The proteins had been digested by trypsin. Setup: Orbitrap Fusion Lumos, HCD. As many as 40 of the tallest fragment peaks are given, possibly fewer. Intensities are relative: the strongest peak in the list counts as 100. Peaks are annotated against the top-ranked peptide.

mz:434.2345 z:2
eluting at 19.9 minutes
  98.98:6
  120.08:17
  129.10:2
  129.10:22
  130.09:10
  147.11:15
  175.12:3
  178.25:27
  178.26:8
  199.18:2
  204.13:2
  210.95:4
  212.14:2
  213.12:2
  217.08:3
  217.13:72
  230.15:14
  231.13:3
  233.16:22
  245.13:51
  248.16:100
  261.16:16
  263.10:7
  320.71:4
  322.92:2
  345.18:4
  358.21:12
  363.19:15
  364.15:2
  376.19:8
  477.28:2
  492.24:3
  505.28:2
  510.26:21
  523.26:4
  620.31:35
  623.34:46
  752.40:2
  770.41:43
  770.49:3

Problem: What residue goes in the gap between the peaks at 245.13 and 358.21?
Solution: Peak-to-peak difference 113.08; matches leucine or isoleucine (L/I), residue mass 113.08.

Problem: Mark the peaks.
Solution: 248.16 y2; 217.13 a2; 245.13 b2; 623.34 y5; 770.41 y6; 620.31 b5; 129.10 y1-H2O; 233.16 int. FL-CO; 510.26 y4; 120.08 imm. F; 261.16 int. FL; 363.19 y3; 147.11 y1; 230.15 y2-H2O; 358.21 b3; 130.09 y1-NH3; 376.19 int. LFD; 263.10 int. FD; 523.26 int. FLFD; 345.18 y3-H2O; 217.08 int. DT; 231.13 y2-NH3; 492.24 y4-H2O; 752.40 y6-H2O; 364.15 int. FDT; 505.28 b4; 477.28 a4

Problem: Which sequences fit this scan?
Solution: PFLFDTK
Est. probability: 90%
Also possible: -

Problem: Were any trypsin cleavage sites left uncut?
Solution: No.

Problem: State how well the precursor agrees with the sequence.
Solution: The calculated m/z is 434.2342, so the error is +0.7 ppm.